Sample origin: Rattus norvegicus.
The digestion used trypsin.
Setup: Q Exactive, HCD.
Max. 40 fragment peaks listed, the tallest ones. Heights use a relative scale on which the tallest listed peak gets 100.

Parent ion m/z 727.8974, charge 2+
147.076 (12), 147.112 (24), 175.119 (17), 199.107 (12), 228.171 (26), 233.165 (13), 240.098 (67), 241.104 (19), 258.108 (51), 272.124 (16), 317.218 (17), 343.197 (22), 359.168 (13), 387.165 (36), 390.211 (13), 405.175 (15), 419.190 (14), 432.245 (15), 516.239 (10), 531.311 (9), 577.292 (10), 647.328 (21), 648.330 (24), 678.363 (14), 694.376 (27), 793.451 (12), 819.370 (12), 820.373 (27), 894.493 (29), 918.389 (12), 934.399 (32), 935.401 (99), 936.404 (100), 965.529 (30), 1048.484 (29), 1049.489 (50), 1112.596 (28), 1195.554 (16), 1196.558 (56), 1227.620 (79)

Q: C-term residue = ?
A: K, lysine.

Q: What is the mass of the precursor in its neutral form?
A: A neutral mass of 1453.780 Da follows from (m/z − 1.00728) × 2.

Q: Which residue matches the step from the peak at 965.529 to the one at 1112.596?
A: It works out to 147.067, which fits phenylalanine (F) (residue mass 147.068).

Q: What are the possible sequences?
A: VKDFATVYVDAVK (prob. 99%)

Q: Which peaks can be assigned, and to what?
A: 147.112 y1, 228.171 b2, 317.218 y3, 343.197 b3, 432.245 y4, 531.311 y5, 678.363 y12++, 694.376 y6, 793.451 y7, 894.493 y8, 965.529 y9, 1112.596 y10, 1227.620 y11
Further peaks fit a co-eluting peptide: EQFLDGDAWTNR (2+, m/z 726.33): 175.119 y1, 258.108 b2, 390.211 y3, 405.175 b3, 647.328 y5, 819.370 y7, 934.399 y8